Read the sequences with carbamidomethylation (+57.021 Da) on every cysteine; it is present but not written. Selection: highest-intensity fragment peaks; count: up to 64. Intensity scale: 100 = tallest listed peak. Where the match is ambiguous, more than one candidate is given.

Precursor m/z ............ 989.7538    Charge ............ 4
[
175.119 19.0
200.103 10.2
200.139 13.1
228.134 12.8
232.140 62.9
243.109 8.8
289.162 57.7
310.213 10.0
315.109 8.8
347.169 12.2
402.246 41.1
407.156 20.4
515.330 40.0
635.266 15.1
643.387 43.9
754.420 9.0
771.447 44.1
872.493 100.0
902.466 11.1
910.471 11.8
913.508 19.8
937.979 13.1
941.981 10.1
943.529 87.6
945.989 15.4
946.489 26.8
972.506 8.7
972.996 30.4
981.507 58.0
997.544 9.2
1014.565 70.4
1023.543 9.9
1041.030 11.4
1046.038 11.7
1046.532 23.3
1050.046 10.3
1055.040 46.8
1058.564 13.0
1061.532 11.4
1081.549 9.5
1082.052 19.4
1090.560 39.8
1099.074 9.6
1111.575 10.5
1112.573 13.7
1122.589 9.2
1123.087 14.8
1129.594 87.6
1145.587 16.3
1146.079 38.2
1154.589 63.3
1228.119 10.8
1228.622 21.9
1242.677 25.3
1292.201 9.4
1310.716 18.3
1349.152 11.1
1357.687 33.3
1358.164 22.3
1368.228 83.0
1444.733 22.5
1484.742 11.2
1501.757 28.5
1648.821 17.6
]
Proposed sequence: QVAGSM[Oxidation]KLELAQYREVAAFAQFGSDLDAATQQLLNR
Probability: 99%
Could also be: none found
PTMs: oxidation on M6; Elemental formula: C172H275N49O56S; Precursor error: -0.9 ppm; Matched intensity: 75%; Bonds covered: 20 of 35; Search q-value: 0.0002; Taxon: Drosophila melanogaster
What each peak is:
  175.119 y1
  289.162 y2
  402.246 y3
  515.330 y4
  643.387 y5
  771.447 y6
  872.493 y7
  943.529 y8
  1014.565 y9
  1129.594 y10
  1242.677 y11
  1444.733 y13
  1501.757 y14
  1648.821 y15
  228.134 b2
  910.471 b16^2
  945.989 b17^2
  981.507 b18^2
  1055.040 b19^2
  1090.560 b20^2
  1154.589 b21^2
  1228.119 b22^2
  754.420 y6-NH3
  997.544 y9-NH3
  1111.575 y10-H2O
  1112.573 y10-NH3
  1484.742 y14-NH3
  972.506 b18-H2O^2
  972.996 b18-NH3^2
  1046.038 b19-H2O^2
  1046.532 b19-NH3^2
  1081.549 b20-H2O^2
  1082.052 b20-NH3^2
  1145.587 b21-H2O^2
  1146.079 b21-NH3^2
  1349.152 b25-NH3^2
  200.139 a2
  200.103 internal-AQ
  347.169 internal-FAQ
  407.156 internal-FGSD
  946.489 b17^2 isotope
  1228.622 b22^2 isotope

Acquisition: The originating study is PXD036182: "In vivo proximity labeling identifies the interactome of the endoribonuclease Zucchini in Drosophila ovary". The origin of the sample is Drosophila melanogaster. Experimental condition: material: ovary; extract: streptavidin-enriched biotinylated peptides. Proteolytic enzyme: trypsin. Precursors were fragmented using HCD; instrument: Orbitrap Eclipse.